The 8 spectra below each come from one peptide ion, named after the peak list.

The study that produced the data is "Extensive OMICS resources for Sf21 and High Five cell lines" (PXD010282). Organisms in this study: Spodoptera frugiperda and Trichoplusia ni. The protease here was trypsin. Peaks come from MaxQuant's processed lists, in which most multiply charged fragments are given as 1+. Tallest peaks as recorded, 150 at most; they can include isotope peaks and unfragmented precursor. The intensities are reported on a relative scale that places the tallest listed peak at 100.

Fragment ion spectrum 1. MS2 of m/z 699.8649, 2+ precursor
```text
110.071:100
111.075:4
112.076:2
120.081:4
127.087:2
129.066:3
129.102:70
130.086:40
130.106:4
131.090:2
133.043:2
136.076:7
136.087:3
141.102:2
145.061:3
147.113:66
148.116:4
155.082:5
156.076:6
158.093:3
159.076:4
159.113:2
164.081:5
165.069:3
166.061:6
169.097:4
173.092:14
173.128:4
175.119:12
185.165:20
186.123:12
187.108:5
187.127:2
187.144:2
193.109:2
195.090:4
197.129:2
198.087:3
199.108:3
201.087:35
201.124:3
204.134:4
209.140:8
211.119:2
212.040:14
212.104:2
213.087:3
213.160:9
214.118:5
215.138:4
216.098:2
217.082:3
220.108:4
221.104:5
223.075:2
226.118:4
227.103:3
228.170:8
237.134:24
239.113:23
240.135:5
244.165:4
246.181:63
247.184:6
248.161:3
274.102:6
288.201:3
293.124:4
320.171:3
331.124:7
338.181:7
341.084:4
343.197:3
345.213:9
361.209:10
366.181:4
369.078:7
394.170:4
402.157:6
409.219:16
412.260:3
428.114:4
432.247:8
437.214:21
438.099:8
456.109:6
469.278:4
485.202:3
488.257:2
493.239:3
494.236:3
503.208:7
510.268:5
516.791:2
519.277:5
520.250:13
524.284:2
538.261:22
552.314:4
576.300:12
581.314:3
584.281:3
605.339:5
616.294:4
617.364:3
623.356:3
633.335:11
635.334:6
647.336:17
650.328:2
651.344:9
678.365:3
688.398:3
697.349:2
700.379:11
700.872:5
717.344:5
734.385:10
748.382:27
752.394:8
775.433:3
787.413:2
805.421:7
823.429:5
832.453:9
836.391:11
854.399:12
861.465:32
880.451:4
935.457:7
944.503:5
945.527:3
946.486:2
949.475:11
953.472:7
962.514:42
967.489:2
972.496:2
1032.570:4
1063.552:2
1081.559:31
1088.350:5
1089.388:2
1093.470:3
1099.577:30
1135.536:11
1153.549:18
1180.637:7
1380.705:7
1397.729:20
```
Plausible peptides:
* AEVHTLTAGSADVK [0.99]
Monoisotopic mass: 1397.7151 Da
Error: +0.1 ppm
Cleavages seen: 12 of 13
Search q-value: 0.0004
Peak assignments: imm(H) 110.071 | imm(H) 13C 111.075 | internal-AG 129.066 | y1-H2O 129.102 | y1-NH3 130.086 | y1-H2O 13C 130.106 | y1-NH3 13C 131.090 | internal-GS 145.061 | y1 147.113 | y1 13C 148.116 | internal-SA 159.076 | a2 173.092 | internal-TL-CO 187.144 | internal-TL-H2O 197.129 | internal-AGS-H2O 198.087 | b2 201.087 | internal-VH-CO 209.140 | internal-HT-CO 211.119 | internal-TL 215.138 | internal-AGS 216.098 | internal-HT-H2O 221.104 | y2-H2O 228.170 | internal-VH 237.134 | internal-HT 239.113 | y2 246.181 | y2 13C 247.184 | internal-SAD 274.102 | internal-VHT-H2O 320.171 | internal-GSAD 331.124 | internal-VHT 338.181 | y3-H2O 343.197 | y3 361.209 | y8-NH3++ 366.181 | a4 409.219 | y4 432.247 | b4 437.214 | a5 510.268 | y5 519.277 | b5-H2O 520.250 | b5 538.261 | y6 576.300 | b6-H2O 633.335 | y7 647.336 | b6 651.344 | b7-H2O 734.385 | y8 748.382 | b7 752.394 | b8-H2O 805.421 | b8 823.429 | y9 861.465 | b9 880.451 | y10-H2O 944.503 | b10-H2O 949.475 | y10 962.514 | b10 967.489 | y11-H2O 1081.559 | y11 1099.577 | b12-H2O 1135.536 | b12 1153.549 | y12-H2O 1180.637

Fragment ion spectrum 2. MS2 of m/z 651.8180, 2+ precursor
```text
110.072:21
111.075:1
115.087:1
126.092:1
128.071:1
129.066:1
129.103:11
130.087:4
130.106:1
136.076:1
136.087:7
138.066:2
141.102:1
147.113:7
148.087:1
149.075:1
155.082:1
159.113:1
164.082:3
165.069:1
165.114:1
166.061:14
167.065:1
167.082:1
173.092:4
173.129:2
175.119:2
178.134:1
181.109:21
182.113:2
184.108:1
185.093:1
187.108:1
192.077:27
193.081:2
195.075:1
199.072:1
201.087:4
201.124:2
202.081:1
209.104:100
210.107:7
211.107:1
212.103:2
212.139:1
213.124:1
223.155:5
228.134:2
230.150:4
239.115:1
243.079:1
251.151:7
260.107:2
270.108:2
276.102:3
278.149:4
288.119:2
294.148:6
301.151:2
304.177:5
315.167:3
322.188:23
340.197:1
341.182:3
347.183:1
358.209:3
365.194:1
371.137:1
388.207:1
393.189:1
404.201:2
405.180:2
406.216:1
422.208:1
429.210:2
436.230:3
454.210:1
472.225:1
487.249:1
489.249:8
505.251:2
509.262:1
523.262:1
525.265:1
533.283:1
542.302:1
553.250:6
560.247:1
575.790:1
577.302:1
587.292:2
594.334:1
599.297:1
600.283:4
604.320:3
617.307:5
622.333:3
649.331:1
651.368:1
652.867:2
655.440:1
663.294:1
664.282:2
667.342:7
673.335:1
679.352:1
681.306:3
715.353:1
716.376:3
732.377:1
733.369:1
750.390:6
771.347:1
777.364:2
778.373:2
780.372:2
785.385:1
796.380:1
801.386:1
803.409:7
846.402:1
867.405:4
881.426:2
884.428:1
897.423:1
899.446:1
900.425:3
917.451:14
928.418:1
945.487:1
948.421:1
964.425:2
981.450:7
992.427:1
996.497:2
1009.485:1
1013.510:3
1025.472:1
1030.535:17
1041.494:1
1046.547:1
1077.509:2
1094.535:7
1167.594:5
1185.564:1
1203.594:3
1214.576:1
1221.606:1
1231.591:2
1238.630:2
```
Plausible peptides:
* AHLNSVQMQM[Oxidation]K [0.95]
Monoisotopic mass: 1301.6220 Da
Error: -0.4 ppm
Cleavages seen: 10 of 10
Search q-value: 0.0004
Peak assignments: imm(H) 110.072 | imm(H) 13C 111.075 | y1-H2O 129.103 | y1-NH3 130.087 | y1-H2O 13C 130.106 | y1 147.113 | internal-SV-CO 159.113 | a2 181.109 | a2 13C 182.113 | internal-SV 187.108 | internal-NS 202.081 | b2 209.104 | b2 13C 210.107 | internal-HL-CO 223.155 | internal-LN 228.134 | y2-CH4SO 230.150 | internal-HL 251.151 | internal-QM 260.107 | internal-QM[Oxidation] 276.102 | y2 294.148 | internal-NSV 301.151 | b3-H2O 304.177 | internal-LNS 315.167 | b3 322.188 | y3-CH4SO 358.209 | internal-HLN 365.194 | y3-NH3 405.180 | y3 422.208 | internal-NSVQ 429.210 | b4 436.230 | y4-CH4SO 489.249 | b9++ 505.251 | b5 523.262 | y4 553.250 | a6 594.334 | b6-H2O 604.320 | y5-CH4SO 617.307 | b6 622.333 | y5-NH3 664.282 | y5 681.306 | y6-CH4SO 716.376 | b7-H2O 732.377 | b7-NH3 733.369 | b7 750.390 | y6 780.372 | y7-CH4SO 803.409 | y7 867.405 | b8 881.426 | y8-CH4SO 917.451 | y8-NH3 964.425 | y8 981.450 | b9 1009.485 | y9-CH4SO 1030.535 | y9-NH3 1077.509 | y9 1094.535 | y10-CH4SO 1167.594 | y10-NH3 1214.576 | y10 1231.591

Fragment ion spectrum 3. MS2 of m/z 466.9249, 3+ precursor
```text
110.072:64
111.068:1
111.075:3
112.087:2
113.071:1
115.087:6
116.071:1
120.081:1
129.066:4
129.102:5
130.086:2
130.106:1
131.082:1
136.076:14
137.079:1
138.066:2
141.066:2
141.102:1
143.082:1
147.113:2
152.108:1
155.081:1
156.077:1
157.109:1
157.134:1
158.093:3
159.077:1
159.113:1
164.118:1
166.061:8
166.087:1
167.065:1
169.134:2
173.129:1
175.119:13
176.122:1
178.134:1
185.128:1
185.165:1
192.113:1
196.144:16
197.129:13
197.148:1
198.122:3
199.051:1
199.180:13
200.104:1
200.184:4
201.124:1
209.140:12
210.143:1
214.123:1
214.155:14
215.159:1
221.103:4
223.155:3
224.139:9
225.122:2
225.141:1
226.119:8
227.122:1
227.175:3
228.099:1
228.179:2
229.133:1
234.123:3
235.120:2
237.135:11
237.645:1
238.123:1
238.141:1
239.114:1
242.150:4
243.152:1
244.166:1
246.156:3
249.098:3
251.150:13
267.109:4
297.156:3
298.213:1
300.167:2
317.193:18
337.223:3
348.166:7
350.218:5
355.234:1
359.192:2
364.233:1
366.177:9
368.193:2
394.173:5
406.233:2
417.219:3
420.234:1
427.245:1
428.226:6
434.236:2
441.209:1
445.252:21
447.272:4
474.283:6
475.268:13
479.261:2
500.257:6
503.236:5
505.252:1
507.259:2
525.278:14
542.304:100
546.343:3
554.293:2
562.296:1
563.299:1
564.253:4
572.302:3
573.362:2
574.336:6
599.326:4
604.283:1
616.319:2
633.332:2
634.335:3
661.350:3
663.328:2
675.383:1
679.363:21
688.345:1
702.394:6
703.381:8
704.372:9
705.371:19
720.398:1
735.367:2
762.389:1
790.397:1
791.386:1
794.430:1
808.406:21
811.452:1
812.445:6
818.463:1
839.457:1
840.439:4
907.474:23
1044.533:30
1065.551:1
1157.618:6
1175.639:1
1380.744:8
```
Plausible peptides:
* QLIHVEHPQAAR [0.99]
Monoisotopic mass: 1397.7528 Da
Error: +0.1 ppm
Cleavages seen: 10 of 11
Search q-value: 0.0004
Peak assignments: imm(H) 110.072 | imm(H) 13C 111.075 | imm(R-NH3) 112.087 | internal-AA-CO 115.087 | internal-AA 143.082 | y1-H2O 157.109 | y1-NH3 158.093 | y1 175.119 | y1 13C 176.122 | internal-PQ-CO 198.122 | internal-LI-CO 199.180 | internal-QA 200.104 | internal-LI-CO 13C 200.184 | internal-HV-CO 209.140 | internal-HV-CO 13C 210.143 | a2 214.155 | a2 13C 215.159 | internal-IH-CO 223.155 | b2-H2O 224.139 | b2-NH3 225.122 | b2-H2O 13C 225.141 | internal-PQ 226.119 | internal-PQ 13C 227.122 | internal-LI 227.175 | internal-HP 235.120 | internal-HV 237.135 | b4-H2O++ 237.645 | internal-EH-CO 239.114 | b2 242.150 | b2 13C 243.152 | y2 246.156 | internal-EH-H2O 249.098 | internal-IH 251.150 | internal-EH 267.109 | internal-PQA 297.156 | y3-NH3 300.167 | y3 317.193 | b3-H2O 337.223 | internal-HVE-H2O 348.166 | internal-IHV 350.218 | b3 355.234 | internal-LIH 364.233 | internal-HVE 366.177 | internal-PQAA 368.193 | b7-H2O++ 420.234 | y4-NH3 428.226 | y4 445.252 | b4-H2O 474.283 | b4-NH3 475.268 | internal-IHVE 479.261 | internal-HVEH 503.236 | y5-NH3 525.278 | y5 542.304 | b5-NH3 574.336 | y6 679.363 | b6-H2O 702.394 | b6-NH3 703.381 | b6 720.398 | y7-H2O 790.397 | y7-NH3 791.386 | y7 808.406 | b7-H2O 839.457 | b7-NH3 840.439 | y8 907.474 | y9 1044.533 | b9-NH3 1065.551 | y10 1157.618

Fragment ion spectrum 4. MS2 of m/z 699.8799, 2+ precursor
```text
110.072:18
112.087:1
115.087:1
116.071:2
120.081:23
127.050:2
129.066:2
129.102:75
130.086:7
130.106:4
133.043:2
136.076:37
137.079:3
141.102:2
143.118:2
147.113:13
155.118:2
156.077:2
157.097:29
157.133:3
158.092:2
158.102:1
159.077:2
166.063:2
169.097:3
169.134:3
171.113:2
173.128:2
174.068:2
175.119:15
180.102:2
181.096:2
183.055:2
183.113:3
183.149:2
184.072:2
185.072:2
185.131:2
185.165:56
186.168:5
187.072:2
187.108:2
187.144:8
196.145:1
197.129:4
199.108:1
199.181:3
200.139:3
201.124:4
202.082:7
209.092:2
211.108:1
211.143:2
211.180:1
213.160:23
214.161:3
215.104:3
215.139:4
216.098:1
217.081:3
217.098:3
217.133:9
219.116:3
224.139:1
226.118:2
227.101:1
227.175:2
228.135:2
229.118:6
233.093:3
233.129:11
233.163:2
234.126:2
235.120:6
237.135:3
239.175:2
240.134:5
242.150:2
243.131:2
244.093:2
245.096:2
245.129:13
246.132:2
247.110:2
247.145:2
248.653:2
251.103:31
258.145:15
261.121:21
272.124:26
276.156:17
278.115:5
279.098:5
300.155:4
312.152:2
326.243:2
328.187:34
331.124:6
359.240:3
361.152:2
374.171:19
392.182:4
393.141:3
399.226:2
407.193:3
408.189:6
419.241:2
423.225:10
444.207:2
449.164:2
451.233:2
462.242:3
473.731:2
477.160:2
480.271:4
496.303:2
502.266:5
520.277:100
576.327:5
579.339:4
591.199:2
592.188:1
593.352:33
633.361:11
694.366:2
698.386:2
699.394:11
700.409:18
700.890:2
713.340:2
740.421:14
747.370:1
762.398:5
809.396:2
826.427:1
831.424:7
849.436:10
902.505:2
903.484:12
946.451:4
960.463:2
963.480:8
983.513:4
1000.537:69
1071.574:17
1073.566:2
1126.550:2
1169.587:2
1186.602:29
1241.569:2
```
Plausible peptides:
* VIDAPYFPHALR [0.99]
Monoisotopic mass: 1397.7456 Da
Error: -0.2 ppm
Cleavages seen: 9 of 11
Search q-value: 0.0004
Peak assignments: imm(H) 110.072 | imm(R-NH3) 112.087 | imm(F) 120.081 | imm(Y) 136.076 | imm(Y) 13C 137.079 | y1-NH3 158.092 | y1 175.119 | a2 185.165 | a2 13C 186.168 | b2 213.160 | b2 13C 214.161 | internal-IDA 300.155 | b3 328.187 | y3 359.240 | b4 399.226 | internal-PYF 408.189 | internal-PHAL 419.241 | y4 496.303 | y5-NH3 576.327 | y5 593.352 | internal-PYFPHA 713.340 | y6 740.421 | y7 903.484 | y8-NH3 983.513 | y8 1000.537 | y9 1071.574 | y10 1186.602

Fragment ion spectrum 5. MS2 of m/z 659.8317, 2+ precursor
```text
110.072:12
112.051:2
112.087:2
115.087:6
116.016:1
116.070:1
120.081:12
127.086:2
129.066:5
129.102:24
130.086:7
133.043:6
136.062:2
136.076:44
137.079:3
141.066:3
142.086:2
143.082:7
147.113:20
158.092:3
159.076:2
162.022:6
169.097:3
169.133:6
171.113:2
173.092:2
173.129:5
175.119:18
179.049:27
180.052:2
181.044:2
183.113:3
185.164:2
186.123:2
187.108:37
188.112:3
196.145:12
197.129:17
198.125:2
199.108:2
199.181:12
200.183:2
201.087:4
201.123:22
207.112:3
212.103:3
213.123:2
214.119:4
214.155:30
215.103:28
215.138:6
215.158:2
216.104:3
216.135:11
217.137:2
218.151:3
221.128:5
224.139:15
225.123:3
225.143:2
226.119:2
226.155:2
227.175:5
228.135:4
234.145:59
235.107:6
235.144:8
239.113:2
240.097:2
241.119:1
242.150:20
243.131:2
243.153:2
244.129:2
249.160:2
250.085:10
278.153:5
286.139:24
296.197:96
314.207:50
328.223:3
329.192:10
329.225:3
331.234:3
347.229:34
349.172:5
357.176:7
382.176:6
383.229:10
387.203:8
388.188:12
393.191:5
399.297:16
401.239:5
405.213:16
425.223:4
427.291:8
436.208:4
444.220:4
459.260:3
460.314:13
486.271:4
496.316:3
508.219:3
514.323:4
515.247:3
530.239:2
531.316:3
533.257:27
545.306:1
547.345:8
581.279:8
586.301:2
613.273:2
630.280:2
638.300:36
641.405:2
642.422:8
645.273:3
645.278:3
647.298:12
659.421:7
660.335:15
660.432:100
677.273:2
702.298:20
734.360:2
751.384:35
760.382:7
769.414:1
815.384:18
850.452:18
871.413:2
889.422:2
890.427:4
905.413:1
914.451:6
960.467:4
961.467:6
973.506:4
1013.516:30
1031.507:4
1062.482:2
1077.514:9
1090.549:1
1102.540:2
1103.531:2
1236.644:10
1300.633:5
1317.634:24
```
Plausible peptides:
* QLYVLGHDAM[Oxidation]R [0.99]
Monoisotopic mass: 1317.6500 Da
Error: -0.8 ppm
Cleavages seen: 8 of 10
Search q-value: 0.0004
Peak assignments: imm(H) 110.072 | imm(R-NH3) 112.087 | imm(Y) 136.076 | imm(Y) 13C 137.079 | y1-NH3 158.092 | y1 175.119 | a2 214.155 | a2 13C 215.158 | b2-H2O 224.139 | b2-NH3 225.123 | b2-H2O 13C 225.143 | b2 242.150 | b2 13C 243.153 | y3-CH4SO 329.192 | b3-H2O 387.203 | b3-NH3 388.188 | y3 393.191 | b3 405.213 | y4-CH4SO 444.220 | b4-H2O 486.271 | y4 508.219 | y5-CH4SO 581.279 | y6-CH4SO 638.300 | y5 645.278 | y6 702.298 | y7-CH4SO 751.384 | y7 815.384 | y8-CH4SO 850.452 | y8 914.451 | y9-CH4SO 1013.516 | y9 1077.514

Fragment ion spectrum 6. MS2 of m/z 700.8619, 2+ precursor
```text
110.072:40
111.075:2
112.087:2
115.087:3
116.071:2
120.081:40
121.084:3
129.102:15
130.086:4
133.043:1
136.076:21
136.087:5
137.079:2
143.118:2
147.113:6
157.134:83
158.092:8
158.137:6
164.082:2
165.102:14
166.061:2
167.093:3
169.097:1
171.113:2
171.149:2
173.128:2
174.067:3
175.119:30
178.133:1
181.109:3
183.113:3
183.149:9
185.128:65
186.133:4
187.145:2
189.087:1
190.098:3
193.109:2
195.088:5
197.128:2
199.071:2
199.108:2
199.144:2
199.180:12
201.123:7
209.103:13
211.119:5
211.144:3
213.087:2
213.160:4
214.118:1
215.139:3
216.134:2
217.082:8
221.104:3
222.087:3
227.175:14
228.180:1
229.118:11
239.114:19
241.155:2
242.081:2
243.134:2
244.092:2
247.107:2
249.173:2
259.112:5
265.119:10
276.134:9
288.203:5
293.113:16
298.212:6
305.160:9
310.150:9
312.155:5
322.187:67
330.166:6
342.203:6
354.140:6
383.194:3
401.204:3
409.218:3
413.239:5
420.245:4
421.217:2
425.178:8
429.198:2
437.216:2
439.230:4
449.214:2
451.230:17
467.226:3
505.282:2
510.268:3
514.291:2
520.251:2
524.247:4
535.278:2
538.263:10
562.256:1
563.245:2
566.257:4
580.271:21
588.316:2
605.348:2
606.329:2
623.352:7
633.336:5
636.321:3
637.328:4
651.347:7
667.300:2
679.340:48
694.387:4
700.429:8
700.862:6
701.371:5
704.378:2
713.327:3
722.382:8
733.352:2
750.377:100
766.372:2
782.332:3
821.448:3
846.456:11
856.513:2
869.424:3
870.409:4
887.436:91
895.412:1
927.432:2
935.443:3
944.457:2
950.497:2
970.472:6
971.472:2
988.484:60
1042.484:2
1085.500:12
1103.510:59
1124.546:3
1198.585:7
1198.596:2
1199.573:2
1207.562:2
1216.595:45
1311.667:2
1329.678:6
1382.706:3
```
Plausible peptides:
* ALLDTHAVEEFR [0.99]
Monoisotopic mass: 1399.7096 Da
Error: -0.2 ppm
Cleavages seen: 11 of 11
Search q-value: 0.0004
Peak assignments: imm(H) 110.072 | imm(H) 13C 111.075 | imm(R-NH3) 112.087 | imm(F) 120.081 | imm(F) 13C 121.084 | internal-AV-CO 143.118 | a2 157.134 | y1-NH3 158.092 | a2 13C 158.137 | internal-AV 171.113 | y1 175.119 | internal-HA-CO 181.109 | b2 185.128 | b2 13C 186.133 | internal-DT-CO 189.087 | internal-DT-H2O 199.071 | internal-LL-CO 199.180 | internal-LD-CO 201.123 | internal-HA 209.103 | internal-TH-CO 211.119 | internal-DT 217.082 | internal-TH-H2O 221.104 | internal-LL 227.175 | internal-LL 13C 228.180 | internal-LD 229.118 | internal-TH 239.114 | b3 298.212 | y2-NH3 305.160 | internal-THA 310.150 | internal-LDT-H2O 312.155 | y2 322.187 | internal-LDT 330.166 | internal-LLD 342.203 | internal-DTH 354.140 | internal-THAV 409.218 | b4 413.239 | internal-DTHA 425.178 | internal-AVEE 429.198 | internal-HAVE 437.216 | y3 451.230 | internal-LDTH 467.226 | b5 514.291 | y4-H2O 562.256 | y4-NH3 563.245 | y4 580.271 | a6 623.352 | b6-H2O 633.336 | b6 651.347 | y5 679.340 | a7 694.387 | precursor++ 700.862 | b7-H2O 704.378 | b7 722.382 | y6-NH3 733.352 | y6 750.377 | b8 821.448 | y7-H2O 869.424 | y7-NH3 870.409 | y7 887.436 | b9 950.497 | y8-H2O 970.472 | y8-H2O 13C 971.472 | y8 988.484 | y9-H2O 1085.500 | y9 1103.510 | y10-H2O 1198.585 | y10-NH3 1199.573 | y10 1216.595 | y11-H2O 1311.667 | y11 1329.678

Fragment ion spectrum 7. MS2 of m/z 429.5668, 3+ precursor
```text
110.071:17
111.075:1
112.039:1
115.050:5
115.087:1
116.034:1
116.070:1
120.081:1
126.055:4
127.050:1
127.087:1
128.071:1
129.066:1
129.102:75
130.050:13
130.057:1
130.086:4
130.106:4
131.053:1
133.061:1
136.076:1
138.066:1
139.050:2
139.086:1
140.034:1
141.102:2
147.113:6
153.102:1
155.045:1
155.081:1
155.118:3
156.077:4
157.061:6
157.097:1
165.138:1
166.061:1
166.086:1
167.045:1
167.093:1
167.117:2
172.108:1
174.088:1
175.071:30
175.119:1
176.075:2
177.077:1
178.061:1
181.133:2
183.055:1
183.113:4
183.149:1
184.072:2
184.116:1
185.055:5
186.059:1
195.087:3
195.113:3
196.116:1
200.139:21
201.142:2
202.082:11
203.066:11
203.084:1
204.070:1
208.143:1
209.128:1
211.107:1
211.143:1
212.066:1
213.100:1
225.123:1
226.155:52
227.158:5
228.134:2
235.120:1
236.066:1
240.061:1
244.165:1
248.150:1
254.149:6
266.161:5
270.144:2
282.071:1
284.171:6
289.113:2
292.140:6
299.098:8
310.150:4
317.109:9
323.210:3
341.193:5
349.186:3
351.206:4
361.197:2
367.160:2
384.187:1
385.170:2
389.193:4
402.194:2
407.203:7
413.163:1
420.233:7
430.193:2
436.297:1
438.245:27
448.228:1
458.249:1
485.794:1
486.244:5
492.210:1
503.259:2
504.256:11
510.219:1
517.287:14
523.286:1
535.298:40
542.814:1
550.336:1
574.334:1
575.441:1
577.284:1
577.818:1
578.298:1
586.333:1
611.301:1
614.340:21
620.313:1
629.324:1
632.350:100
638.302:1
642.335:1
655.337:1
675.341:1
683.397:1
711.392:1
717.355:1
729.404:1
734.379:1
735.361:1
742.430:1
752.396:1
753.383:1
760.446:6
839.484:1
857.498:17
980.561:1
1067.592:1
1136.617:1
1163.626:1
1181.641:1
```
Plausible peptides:
* DSNIPKPPPGHK [0.99]
Monoisotopic mass: 1285.6779 Da
Error: +0.5 ppm
Cleavages seen: 11 of 11
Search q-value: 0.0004
Peak assignments: imm(H) 110.071 | imm(H) 13C 111.075 | internal-PG-CO 127.087 | y1-H2O 129.102 | y1-NH3 130.086 | y1 147.113 | internal-PG 155.081 | internal-GH-CO 167.093 | internal-PP-CO 167.117 | internal-SN-CO 174.088 | a2 175.071 | a2 13C 176.075 | a2 13C2 177.077 | internal-IP-CO 183.149 | internal-SN-H2O 184.072 | b2-H2O 185.055 | b2-H2O 13C 186.059 | internal-GH 195.087 | internal-PP 195.113 | internal-PP 13C 196.116 | internal-NI-CO 200.139 | internal-NI-CO 13C 201.142 | internal-SN 202.082 | b2 203.066 | internal-SN 13C 203.084 | b2 13C 204.070 | internal-IP 211.143 | internal-PK 226.155 | internal-PK 13C 227.158 | internal-NI 228.134 | y2-H2O 266.161 | y2 284.171 | a3 289.113 | internal-PGH 292.140 | b3-H2O 299.098 | b3 317.109 | internal-PKP 323.210 | y3 341.193 | internal-PPPG 349.186 | internal-PPGH 389.193 | b4-NH3 413.163 | y4-H2O 420.233 | y4 438.245 | y9++ 485.794 | internal-PPPGH 486.244 | b5-NH3 510.219 | y5 535.298 | y10++ 542.814 | internal-PKPPPG 574.334 | y11-NH3++ 577.818 | y11++ 586.333 | y6 632.350 | b6 655.337 | b7-H2O 734.379 | b7-NH3 735.361 | b7 752.396 | y7 760.446 | y8 857.498 | y10-NH3 1067.592

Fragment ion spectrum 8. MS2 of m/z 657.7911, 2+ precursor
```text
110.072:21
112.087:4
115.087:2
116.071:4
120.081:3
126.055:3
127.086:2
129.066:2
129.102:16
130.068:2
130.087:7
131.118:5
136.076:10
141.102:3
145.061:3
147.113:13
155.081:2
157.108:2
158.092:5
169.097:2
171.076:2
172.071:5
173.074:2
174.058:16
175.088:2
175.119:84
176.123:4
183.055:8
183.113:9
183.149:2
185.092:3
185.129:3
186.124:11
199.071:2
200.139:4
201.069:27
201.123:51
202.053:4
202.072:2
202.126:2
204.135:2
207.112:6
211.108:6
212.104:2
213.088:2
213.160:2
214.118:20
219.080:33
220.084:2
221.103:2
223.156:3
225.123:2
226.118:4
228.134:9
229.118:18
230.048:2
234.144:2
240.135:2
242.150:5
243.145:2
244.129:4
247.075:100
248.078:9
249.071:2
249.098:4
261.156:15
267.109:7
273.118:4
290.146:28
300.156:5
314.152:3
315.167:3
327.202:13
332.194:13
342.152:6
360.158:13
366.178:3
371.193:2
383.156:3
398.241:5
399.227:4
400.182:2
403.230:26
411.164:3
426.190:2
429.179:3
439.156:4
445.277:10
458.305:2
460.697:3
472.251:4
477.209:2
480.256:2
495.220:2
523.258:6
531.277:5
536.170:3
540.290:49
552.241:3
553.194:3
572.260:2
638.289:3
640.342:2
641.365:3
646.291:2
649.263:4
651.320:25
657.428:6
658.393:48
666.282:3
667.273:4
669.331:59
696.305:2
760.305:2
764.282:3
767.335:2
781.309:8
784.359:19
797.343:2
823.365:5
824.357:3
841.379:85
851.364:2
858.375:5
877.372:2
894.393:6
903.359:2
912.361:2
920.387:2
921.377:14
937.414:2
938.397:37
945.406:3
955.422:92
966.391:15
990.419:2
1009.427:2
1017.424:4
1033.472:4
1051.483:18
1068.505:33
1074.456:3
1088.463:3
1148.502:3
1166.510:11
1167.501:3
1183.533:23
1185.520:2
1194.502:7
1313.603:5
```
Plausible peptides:
* MDLNGDEHIDR [0.99]
Monoisotopic mass: 1313.5670 Da
Error: +0.5 ppm
Cleavages seen: 10 of 10
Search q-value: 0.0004
Peak assignments: imm(H) 110.072 | imm(R-NH3) 112.087 | y1-H2O 157.108 | y1-NH3 158.092 | internal-NG 172.071 | internal-NG 13C 173.074 | y1 175.119 | y1 13C 176.123 | internal-LN-CO 200.139 | internal-DL-CO 201.123 | internal-DL-CO 13C 202.126 | a2 219.080 | a2 13C 220.084 | internal-LN 228.134 | internal-DL 229.118 | b2 247.075 | b2 13C 248.078 | internal-EH-H2O 249.098 | internal-EH 267.109 | y2-NH3 273.118 | y2 290.146 | b3 360.158 | internal-HID 366.178 | internal-DLNG 400.182 | y3 403.230 | internal-GDEH 439.156 | internal-DEHI 495.220 | y4-NH3 523.258 | y4 540.290 | y5-H2O 651.320 | y5 669.331 | y6-NH3 767.335 | y6 784.359 | y7-H2O 823.365 | y7-NH3 824.357 | y7 841.379 | y8-H2O 937.414 | y8-NH3 938.397 | y8 955.422 | y9-NH3 1051.483 | y9 1068.505 | y10-NH3 1166.510 | y10 1183.533